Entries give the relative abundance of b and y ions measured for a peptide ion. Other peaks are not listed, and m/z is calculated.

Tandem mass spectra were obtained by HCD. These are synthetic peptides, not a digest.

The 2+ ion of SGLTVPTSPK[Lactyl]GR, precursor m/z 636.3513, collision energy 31
Mz=145.061; relInt=25; ann=b(2)
Mz=175.119; relInt=201; ann=y(1)
Mz=232.140; relInt=11; ann=y(2)
Mz=258.145; relInt=82; ann=b(3)
Mz=359.193; relInt=110; ann=b(4)
Mz=359.198; relInt=110; ann=y(6)^2+
Mz=407.725; relInt=77; ann=y(7)^2+
Mz=432.257; relInt=5; ann=y(3)
Mz=458.261; relInt=34; ann=b(5)
Mz=507.783; relInt=2; ann=y(9)^2+
Mz=529.309; relInt=52; ann=y(4)
Mz=555.314; relInt=1; ann=b(6)
Mz=564.325; relInt=1; ann=y(10)^2+
Mz=616.341; relInt=32; ann=y(5)
Mz=717.389; relInt=45; ann=y(6)
Mz=814.442; relInt=1000; ann=y(7)
Mz=840.446; relInt=1; ann=b(9)
Mz=913.510; relInt=66; ann=y(8)
Mz=1014.558; relInt=40; ann=y(9)
Mz=1127.642; relInt=1; ann=y(10)
Mz=1184.663; relInt=1; ann=y(11)

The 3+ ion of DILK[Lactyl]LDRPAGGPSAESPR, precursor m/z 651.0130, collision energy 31
Mz=175.119; relInt=494; ann=y(1)
Mz=229.118; relInt=474; ann=b(2)
Mz=328.205; relInt=4; ann=b(5)^2+
Mz=342.202; relInt=199; ann=b(3)
Mz=359.204; relInt=117; ann=y(3)
Mz=372.188; relInt=113; ann=y(7)^2+
Mz=400.698; relInt=2; ann=y(8)^2+
Mz=463.769; relInt=10; ann=b(7)^2+
Mz=464.728; relInt=22; ann=y(10)^2+
Mz=488.246; relInt=49; ann=y(4)
Mz=513.254; relInt=42; ann=y(11)^2+
Mz=542.318; relInt=97; ann=b(4)
Mz=559.283; relInt=105; ann=y(5)
Mz=591.305; relInt=298; ann=y(12)^2+
Mz=646.315; relInt=102; ann=y(6)
Mz=648.818; relInt=355; ann=y(13)^2+
Mz=705.360; relInt=1000; ann=y(14)^2+
Mz=743.368; relInt=59; ann=y(7)
Mz=796.918; relInt=39; ann=b(15)^2+
Mz=800.390; relInt=59; ann=y(8)
Mz=805.418; relInt=900; ann=y(15)^2+
Mz=857.411; relInt=86; ann=y(9)
Mz=861.960; relInt=634; ann=y(16)^2+
Mz=926.531; relInt=19; ann=b(7)
Mz=928.448; relInt=29; ann=y(10)
Mz=1025.501; relInt=177; ann=y(11)
Mz=1094.620; relInt=3; ann=b(9)
Mz=1208.663; relInt=7; ann=b(11)

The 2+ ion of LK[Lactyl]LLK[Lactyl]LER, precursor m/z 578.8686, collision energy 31
Mz=175.119; relInt=193; ann=y(1)
Mz=304.162; relInt=58; ann=y(2)
Mz=309.184; relInt=4; ann=y(4)^2+
Mz=314.207; relInt=512; ann=b(2)
Mz=365.727; relInt=13; ann=y(5)^2+
Mz=370.749; relInt=2; ann=b(5)^2+
Mz=417.246; relInt=109; ann=y(3)
Mz=422.269; relInt=16; ann=y(6)^2+
Mz=427.292; relInt=202; ann=b(3)
Mz=491.813; relInt=1; ann=b(7)^2+
Mz=522.327; relInt=90; ann=y(7)^2+
Mz=540.376; relInt=24; ann=b(4)
Mz=617.362; relInt=201; ann=y(4)
Mz=730.446; relInt=356; ann=y(5)
Mz=740.492; relInt=19; ann=b(5)
Mz=843.530; relInt=1000; ann=y(6)
Mz=853.576; relInt=3; ann=b(6)
Mz=982.618; relInt=1; ann=b(7)
Mz=1043.646; relInt=134; ann=y(7)

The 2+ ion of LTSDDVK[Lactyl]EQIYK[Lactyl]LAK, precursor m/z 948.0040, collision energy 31
Mz=147.113; relInt=800; ann=y(1)
Mz=215.139; relInt=256; ann=b(2)
Mz=218.150; relInt=595; ann=y(2)
Mz=331.234; relInt=542; ann=y(3)
Mz=417.198; relInt=217; ann=b(4)
Mz=531.350; relInt=477; ann=y(4)
Mz=532.225; relInt=458; ann=b(5)
Mz=631.293; relInt=255; ann=b(6)
Mz=694.413; relInt=956; ann=y(5)
Mz=797.422; relInt=20; ann=y(12)^2+
Mz=807.497; relInt=314; ann=y(6)
Mz=831.409; relInt=322; ann=b(7)
Mz=891.462; relInt=49; ann=y(14)^2+
Mz=935.556; relInt=314; ann=y(7)
Mz=1064.599; relInt=499; ann=y(8)
Mz=1088.511; relInt=198; ann=b(9)
Mz=1264.715; relInt=1000; ann=y(9)
Mz=1564.774; relInt=54; ann=b(12)
Mz=1680.869; relInt=69; ann=y(13)

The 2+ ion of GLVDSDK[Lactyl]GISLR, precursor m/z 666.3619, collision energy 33
Mz=171.113; relInt=312; ann=b(2)
Mz=175.119; relInt=223; ann=y(1)
Mz=270.181; relInt=42; ann=b(3)
Mz=288.203; relInt=51; ann=y(2)
Mz=373.232; relInt=24; ann=y(6)^2+
Mz=375.235; relInt=283; ann=y(3)
Mz=385.208; relInt=21; ann=b(4)
Mz=430.745; relInt=11; ann=y(7)^2+
Mz=488.319; relInt=70; ann=y(4)
Mz=522.764; relInt=23; ann=b(10)^2+
Mz=531.775; relInt=6; ann=y(9)^2+
Mz=545.341; relInt=375; ann=y(5)
Mz=581.309; relInt=14; ann=y(10)^2+
Mz=745.457; relInt=365; ann=y(6)
Mz=787.383; relInt=17; ann=b(7)
Mz=844.405; relInt=6; ann=b(8)
Mz=860.484; relInt=201; ann=y(7)
Mz=947.516; relInt=522; ann=y(8)
Mz=1044.521; relInt=79; ann=b(10)
Mz=1062.543; relInt=1000; ann=y(9)
Mz=1161.611; relInt=244; ann=y(10)

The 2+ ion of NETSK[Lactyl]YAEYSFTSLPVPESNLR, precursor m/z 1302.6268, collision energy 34
Mz=175.119; relInt=240; ann=y(1)
Mz=244.093; relInt=258; ann=b(2)
Mz=288.203; relInt=96; ann=y(2)
Mz=345.140; relInt=133; ann=b(3)
Mz=489.278; relInt=195; ann=y(4)
Mz=715.373; relInt=792; ann=y(6)
Mz=911.495; relInt=1000; ann=y(8)
Mz=995.432; relInt=60; ann=b(8)
Mz=1024.579; relInt=155; ann=y(9)
Mz=1111.611; relInt=155; ann=y(10)
Mz=1212.658; relInt=140; ann=y(11)
Mz=1359.727; relInt=75; ann=y(12)
Mz=1446.759; relInt=244; ann=y(13)
Mz=1609.822; relInt=118; ann=y(14)
Mz=1809.902; relInt=75; ann=y(16)

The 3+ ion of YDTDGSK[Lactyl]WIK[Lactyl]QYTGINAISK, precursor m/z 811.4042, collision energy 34
Mz=147.113; relInt=553; ann=y(1)
Mz=234.145; relInt=334; ann=y(2)
Mz=279.098; relInt=214; ann=b(2)
Mz=347.229; relInt=235; ann=y(3)
Mz=418.266; relInt=150; ann=y(4)
Mz=532.309; relInt=319; ann=y(5)
Mz=645.393; relInt=114; ann=y(6)
Mz=702.414; relInt=362; ann=y(7)
Mz=803.462; relInt=442; ann=y(8)
Mz=894.410; relInt=491; ann=b(14)^2+
Mz=966.525; relInt=470; ann=y(9)
Mz=1025.421; relInt=135; ann=b(8)
Mz=1077.557; relInt=1000; ann=y(18)^2+
Mz=1094.584; relInt=265; ann=y(10)
Mz=1138.505; relInt=218; ann=b(9)
Mz=1294.700; relInt=205; ann=y(11)

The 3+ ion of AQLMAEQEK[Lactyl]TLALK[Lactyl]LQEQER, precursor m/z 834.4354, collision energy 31
Mz=175.119; relInt=421; ann=y(1)
Mz=200.103; relInt=785; ann=b(2)
Mz=304.162; relInt=150; ann=y(2)
Mz=313.187; relInt=455; ann=b(3)
Mz=401.706; relInt=14; ann=y(6)^2+
Mz=432.220; relInt=218; ann=y(3)
Mz=444.228; relInt=71; ann=b(4)
Mz=501.764; relInt=89; ann=y(7)^2+
Mz=515.265; relInt=79; ann=b(5)
Mz=558.306; relInt=26; ann=y(8)^2+
Mz=561.263; relInt=408; ann=y(4)
Mz=593.825; relInt=4; ann=y(9)^2+
Mz=601.790; relInt=42; ann=b(10)^2+
Mz=644.307; relInt=103; ann=b(6)
Mz=650.367; relInt=12; ann=y(10)^2+
Mz=689.321; relInt=653; ann=y(5)
Mz=693.850; relInt=3; ann=b(12)^2+
Mz=750.392; relInt=15; ann=b(13)^2+
Mz=772.366; relInt=62; ann=b(7)
Mz=800.949; relInt=4; ann=y(12)^2+
Mz=802.405; relInt=1000; ann=y(6)
Mz=850.450; relInt=25; ann=b(14)^2+
Mz=901.408; relInt=69; ann=b(8)
Mz=929.499; relInt=10; ann=y(14)^2+
Mz=994.021; relInt=2; ann=y(15)^2+
Mz=1002.521; relInt=567; ann=y(7)
Mz=1029.539; relInt=9; ann=y(16)^2+
Mz=1099.572; relInt=48; ann=b(18)^2+
Mz=1101.525; relInt=51; ann=b(9)
Mz=1115.605; relInt=515; ann=y(8)
Mz=1186.643; relInt=399; ann=y(9)
Mz=1202.572; relInt=64; ann=b(10)
Mz=1299.727; relInt=113; ann=y(10)
Mz=1315.656; relInt=41; ann=b(11)
Mz=1386.693; relInt=45; ann=b(12)
Mz=1400.774; relInt=82; ann=y(11)
Mz=1499.777; relInt=21; ann=b(13)
Mz=1600.891; relInt=3; ann=y(12)
Mz=1729.933; relInt=4; ann=y(13)
Mz=1812.978; relInt=6; ann=b(15)

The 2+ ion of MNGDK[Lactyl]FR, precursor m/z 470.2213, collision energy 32
Mz=175.119; relInt=279; ann=y(1)
Mz=246.091; relInt=182; ann=b(2)
Mz=303.112; relInt=26; ann=b(3)
Mz=319.169; relInt=16; ann=y(4)^2+
Mz=322.187; relInt=247; ann=y(2)
Mz=347.680; relInt=19; ann=y(5)^2+
Mz=383.165; relInt=4; ann=b(6)^2+
Mz=404.701; relInt=16; ann=y(6)^2+
Mz=418.139; relInt=13; ann=b(4)
Mz=522.303; relInt=410; ann=y(3)
Mz=618.255; relInt=5; ann=b(5)
Mz=637.330; relInt=140; ann=y(4)
Mz=694.352; relInt=1000; ann=y(5)
Mz=765.324; relInt=3; ann=b(6)
Mz=808.395; relInt=903; ann=y(6)